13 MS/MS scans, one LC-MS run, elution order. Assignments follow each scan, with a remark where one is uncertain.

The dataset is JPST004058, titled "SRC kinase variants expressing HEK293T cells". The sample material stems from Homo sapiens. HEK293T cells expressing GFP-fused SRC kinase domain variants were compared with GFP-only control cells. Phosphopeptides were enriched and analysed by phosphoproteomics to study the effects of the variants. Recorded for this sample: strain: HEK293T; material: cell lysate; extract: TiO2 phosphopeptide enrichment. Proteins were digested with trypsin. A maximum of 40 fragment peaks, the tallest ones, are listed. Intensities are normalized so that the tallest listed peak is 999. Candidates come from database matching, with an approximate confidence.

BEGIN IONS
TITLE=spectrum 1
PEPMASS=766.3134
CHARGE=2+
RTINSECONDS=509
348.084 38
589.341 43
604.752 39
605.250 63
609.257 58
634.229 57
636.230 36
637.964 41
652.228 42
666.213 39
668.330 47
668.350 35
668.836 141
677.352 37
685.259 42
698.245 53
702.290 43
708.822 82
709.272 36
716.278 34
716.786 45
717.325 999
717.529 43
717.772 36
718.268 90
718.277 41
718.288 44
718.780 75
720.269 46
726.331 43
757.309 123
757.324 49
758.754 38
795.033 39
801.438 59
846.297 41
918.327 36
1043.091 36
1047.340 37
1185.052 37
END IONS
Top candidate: KPS(ph)DGS(ph)PDTKPSR
P(correct): 45%
Lower-ranked matches: KPS(ph)DGSPDTKPS(ph)R (prob. 20%); KPS(ph)DGSPDT(ph)KPSR (prob. 15%); KPSDGS(ph)PDTKPS(ph)R (prob. 5%)
The site of the modification is ambiguous.
Annotated peaks, assuming the first:
y11-H3PO4 2+ 604.752
b6-H3PO4 634.229
prec-H3PO4 2+ 717.325
prec-H2O 2+ 757.309
b8-H3PO4 846.297

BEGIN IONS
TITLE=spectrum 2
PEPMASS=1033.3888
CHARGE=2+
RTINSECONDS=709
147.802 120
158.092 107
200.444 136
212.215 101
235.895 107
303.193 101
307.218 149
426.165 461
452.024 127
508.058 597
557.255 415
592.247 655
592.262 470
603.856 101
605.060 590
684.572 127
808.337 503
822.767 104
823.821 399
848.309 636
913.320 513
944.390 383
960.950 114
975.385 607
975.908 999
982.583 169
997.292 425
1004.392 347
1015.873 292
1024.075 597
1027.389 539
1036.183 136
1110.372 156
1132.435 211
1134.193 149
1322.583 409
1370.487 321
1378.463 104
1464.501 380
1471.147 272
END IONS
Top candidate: EIQSGSSSS(ph)DAEESSEDNK
P(correct): 30%
Lower-ranked matches: EIQSGSSS(ph)SDAEESSEDNK (prob. 15%); EIQSGSS(ph)SSDAEESSEDNK (prob. 10%)
The site of the modification is ambiguous.
Annotated peaks, assuming the first:
y5 592.262
y7 808.337
y16 2+ 848.309
b13-NH3 1370.487
y13 1464.501

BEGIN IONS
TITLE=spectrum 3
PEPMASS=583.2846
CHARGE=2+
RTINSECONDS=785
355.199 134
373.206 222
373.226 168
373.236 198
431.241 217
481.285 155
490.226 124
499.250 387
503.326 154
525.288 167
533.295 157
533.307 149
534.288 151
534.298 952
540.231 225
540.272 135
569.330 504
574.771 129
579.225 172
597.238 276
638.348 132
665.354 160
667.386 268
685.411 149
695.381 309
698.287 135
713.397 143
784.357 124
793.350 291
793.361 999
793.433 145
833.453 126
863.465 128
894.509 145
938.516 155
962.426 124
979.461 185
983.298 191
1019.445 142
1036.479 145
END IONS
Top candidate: SVSRS(ph)PVPEK
P(correct): 80%
Lower-ranked matches: SVS(ph)RSPVPEK (prob. 15%)
The site of the modification is ambiguous.
Annotated peaks, assuming the first:
y3-H2O 355.199
y3 373.206
y8 2+ 490.226
prec-H3PO4 2+ 534.298
y5 569.330
prec-NH3 2+ 574.771
b5-H2O 579.225
b5 597.238
y6-H3PO4 638.348
b7-H3PO4 695.381
b7 793.361
y8-NH3 962.426
y8 979.461
b9 1019.445

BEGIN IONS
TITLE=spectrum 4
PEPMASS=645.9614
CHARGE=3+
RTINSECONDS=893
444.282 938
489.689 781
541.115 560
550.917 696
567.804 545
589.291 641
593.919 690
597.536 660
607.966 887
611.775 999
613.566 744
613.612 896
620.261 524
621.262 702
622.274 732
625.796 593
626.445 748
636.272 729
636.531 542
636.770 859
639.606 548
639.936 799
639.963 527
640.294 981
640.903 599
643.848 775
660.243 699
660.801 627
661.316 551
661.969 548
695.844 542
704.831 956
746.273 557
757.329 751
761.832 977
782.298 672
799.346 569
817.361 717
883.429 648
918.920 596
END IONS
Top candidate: VGEQDSAPTQEKPTS(ph)PGK
P(correct): 50%
Lower-ranked matches: VGEQDSAPTQEKPT(ph)SPGK (prob. 5%)
The site of the modification is ambiguous.
Annotated peaks, assuming the first:
y15 3+ 550.917
prec-H2O 3+ 639.963
prec-NH3 3+ 640.294
y12 2+ 660.801
y14 2+ 761.832
y15-NH3 2+ 817.361
y17 2+ 918.920

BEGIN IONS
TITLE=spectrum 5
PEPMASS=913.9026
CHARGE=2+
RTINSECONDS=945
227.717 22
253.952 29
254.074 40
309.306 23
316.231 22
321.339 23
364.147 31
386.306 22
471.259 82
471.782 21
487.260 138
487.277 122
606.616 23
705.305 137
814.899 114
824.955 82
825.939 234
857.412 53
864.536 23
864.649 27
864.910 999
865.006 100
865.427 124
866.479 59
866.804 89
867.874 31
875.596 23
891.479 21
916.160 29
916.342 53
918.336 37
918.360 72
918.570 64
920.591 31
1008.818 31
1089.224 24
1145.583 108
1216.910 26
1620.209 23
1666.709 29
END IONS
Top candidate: T(ph)HTTALAGRSPS(ph)PASGR
P(correct): 25%
Lower-ranked matches: T(ph)HTTALAGRS(ph)PSPASGR (prob. 15%); THT(ph)TALAGRSPS(ph)PASGR (prob. 5%)
The site of the modification is ambiguous.
Annotated peaks, assuming the first:
y5 487.260
b6 705.305
prec-H3PO4 2+ 864.910
b9-H3PO4 891.479

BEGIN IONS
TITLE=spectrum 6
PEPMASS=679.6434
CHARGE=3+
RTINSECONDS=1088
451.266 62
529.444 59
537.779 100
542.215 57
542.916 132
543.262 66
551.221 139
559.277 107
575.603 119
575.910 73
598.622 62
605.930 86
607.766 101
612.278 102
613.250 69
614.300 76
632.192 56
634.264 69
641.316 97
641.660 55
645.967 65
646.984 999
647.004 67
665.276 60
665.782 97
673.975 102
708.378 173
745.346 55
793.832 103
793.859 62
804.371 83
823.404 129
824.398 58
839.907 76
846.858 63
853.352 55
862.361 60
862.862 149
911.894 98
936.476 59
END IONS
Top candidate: TLVHS(ph)SSDGHIDPQHAAGK
P(correct): 35%
Lower-ranked matches: TLVHSS(ph)SDGHIDPQHAAGK (prob. 30%); TLVHSSS(ph)DGHIDPQHAAGK (prob. 25%)
The site of the modification is ambiguous.
Annotated peaks, assuming the first:
b4 451.266
b10-H2O 2+ 542.215
b10 2+ 551.221
b11 2+ 607.766
y12-H2O 2+ 614.300
prec-H3PO4 3+ 646.984
b12 2+ 665.276
b12 2+ 13C 665.782
y7 708.378
y15 2+ 793.832
y8 823.404
y16-H2O 2+ 853.352
y16 2+ 862.361
y17 2+ 911.894

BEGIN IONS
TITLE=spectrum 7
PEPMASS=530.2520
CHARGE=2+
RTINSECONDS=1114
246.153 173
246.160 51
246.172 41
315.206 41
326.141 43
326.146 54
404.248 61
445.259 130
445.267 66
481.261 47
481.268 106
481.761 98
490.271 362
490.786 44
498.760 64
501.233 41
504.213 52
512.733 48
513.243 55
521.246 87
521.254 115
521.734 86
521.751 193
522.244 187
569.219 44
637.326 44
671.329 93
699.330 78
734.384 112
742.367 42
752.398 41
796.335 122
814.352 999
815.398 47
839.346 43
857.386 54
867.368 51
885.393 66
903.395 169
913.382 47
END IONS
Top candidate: RSVY(ph)IDAR
P(correct): 90%
Theoretical neutral mass: 1058.4910 Da
Annotated peaks:
y2 246.160
prec-H3PO4 2+ 481.261
prec-H2O 2+ 521.246
prec-NH3 2+ 521.734
b4-NH3 569.219
a5 671.329
b5 699.330
b6-H2O 796.335
b6 814.352
b7-H2O 867.368
b7 885.393
y7 903.395

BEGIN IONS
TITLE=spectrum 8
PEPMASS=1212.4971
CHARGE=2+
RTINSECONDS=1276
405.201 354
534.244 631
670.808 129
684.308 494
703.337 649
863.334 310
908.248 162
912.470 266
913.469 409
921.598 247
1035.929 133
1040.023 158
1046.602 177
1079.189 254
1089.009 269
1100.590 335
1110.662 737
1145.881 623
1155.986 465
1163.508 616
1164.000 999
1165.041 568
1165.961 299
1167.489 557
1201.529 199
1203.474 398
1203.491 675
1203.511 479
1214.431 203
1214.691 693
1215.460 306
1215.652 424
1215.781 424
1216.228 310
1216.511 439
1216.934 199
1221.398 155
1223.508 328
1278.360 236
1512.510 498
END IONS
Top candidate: RSEAC(cam)PC(cam)QPDSGS(ph)PLPAEEEK
P(correct): 30%
Lower-ranked matches: RSEAC(cam)PC(cam)QPDS(ph)GSPLPAEEEK (prob. 25%)
The site of the modification is ambiguous.
Annotated peaks, assuming the first:
y3 405.201
y4 534.244
y6-H2O 684.308
y8 912.470
prec-H3PO4 2+ 1163.508
prec-H3PO4 2+ 13C 1164.000
prec-H2O 2+ 1203.491
y11 1223.508
b13 1512.510

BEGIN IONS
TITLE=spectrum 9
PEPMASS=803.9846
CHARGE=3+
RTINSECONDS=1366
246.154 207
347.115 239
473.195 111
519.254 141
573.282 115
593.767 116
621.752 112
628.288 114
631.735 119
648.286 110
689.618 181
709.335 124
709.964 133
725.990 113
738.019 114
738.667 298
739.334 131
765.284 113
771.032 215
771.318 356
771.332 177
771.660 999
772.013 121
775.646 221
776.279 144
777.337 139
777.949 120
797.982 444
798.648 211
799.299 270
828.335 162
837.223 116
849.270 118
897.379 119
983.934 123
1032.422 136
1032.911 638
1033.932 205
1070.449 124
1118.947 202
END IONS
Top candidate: SSGDPEQIKEDS(ph)LS(ph)EESADAR
P(correct): 85%
Theoretical neutral mass: 2408.9258 Da
Annotated peaks:
y2 246.154
b4 347.115
y5 519.254
b11 2+ 593.767
b12-H3PO4 2+ 628.288
y6 648.286
prec-H3PO4 3+ 771.318
y7 777.337
prec-H2O 3+ 797.982
y17 2+ 1032.422

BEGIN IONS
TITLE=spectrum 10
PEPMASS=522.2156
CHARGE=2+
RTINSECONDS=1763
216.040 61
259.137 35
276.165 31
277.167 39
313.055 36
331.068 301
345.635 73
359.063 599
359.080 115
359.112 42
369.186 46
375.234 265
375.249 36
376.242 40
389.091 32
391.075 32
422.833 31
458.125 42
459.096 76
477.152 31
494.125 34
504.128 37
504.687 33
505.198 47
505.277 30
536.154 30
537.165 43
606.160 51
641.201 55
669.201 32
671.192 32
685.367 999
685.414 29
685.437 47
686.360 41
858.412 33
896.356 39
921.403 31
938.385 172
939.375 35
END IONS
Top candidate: DY(ph)YFVTR
P(correct): 80%
Annotated peaks:
imm(Y(ph)) 216.040
y2-NH3 259.137
y2 276.165
a2 331.068
b2 359.063
y3 375.234
a3 494.125
y4-NH3 505.277
a4 641.201
b4 669.201
y5 685.367

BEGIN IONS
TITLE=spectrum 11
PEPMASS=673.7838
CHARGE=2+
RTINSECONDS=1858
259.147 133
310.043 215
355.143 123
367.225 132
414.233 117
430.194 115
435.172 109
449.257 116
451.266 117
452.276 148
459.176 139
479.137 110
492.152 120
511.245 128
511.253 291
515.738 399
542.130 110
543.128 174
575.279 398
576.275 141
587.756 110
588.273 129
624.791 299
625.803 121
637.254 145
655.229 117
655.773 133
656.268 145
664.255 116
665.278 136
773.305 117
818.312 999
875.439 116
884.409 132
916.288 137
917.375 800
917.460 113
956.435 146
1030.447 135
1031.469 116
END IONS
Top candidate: GDGSIVY(ph)LDGDR
P(correct): 90%
Theoretical neutral mass: 1345.5551 Da
Annotated peaks:
b5 430.194
b6-H2O 511.253
y8 2+ 515.738
y5 575.279
y10 2+ 587.756
prec-H3PO4 2+ 624.791
prec-NH3 2+ 665.278
y6 818.312
y7 917.375
y8 1030.447

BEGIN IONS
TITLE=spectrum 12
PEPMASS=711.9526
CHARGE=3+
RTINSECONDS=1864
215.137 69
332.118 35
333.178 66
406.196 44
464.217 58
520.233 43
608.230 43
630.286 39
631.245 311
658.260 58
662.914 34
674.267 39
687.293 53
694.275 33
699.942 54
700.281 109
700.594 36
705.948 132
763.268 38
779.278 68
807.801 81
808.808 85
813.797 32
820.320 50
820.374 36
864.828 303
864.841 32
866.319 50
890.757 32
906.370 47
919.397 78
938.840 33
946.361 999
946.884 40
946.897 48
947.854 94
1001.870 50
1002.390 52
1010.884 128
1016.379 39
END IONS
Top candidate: LEYNY(ph)NSHNVY(ph)IMADK
P(correct): 99%
Theoretical neutral mass: 2132.8316 Da
Annotated peaks:
a2 215.137
y3 333.178
b3 406.196
y4 464.217
b4 520.233
b9 2+ 608.230
y14 3+ 631.245
prec-H2O 3+ 705.948
b5 763.268
b11 2+ 779.278
y12 2+ 807.801
y6 820.320
y13 2+ 864.828
y7 919.397
y14 2+ 946.361
y15-H2O 2+ 1001.870
y15 2+ 1010.884

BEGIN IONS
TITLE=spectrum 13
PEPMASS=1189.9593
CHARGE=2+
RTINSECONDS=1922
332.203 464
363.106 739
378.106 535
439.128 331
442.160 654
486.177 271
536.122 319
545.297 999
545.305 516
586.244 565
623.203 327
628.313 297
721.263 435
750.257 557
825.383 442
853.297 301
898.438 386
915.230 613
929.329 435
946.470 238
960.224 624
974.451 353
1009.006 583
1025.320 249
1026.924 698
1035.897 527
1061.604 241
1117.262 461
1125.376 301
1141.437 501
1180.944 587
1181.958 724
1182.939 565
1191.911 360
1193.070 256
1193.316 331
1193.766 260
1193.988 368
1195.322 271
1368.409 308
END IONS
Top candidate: FYC(cam)DYC(cam)DTY(ph)LTHDSPSVR
P(correct): 35%
Lower-ranked matches: FYC(cam)DY(ph)C(cam)DTYLTHDSPSVR (prob. 10%); FYC(cam)DYC(cam)DT(ph)YLTHDSPSVR (prob. 5%)
The site of the modification is ambiguous.
Annotated peaks, assuming the first:
y5 545.305
y8 898.438
b8 1125.376
prec-H2O 2+ 1180.944
b9 1368.409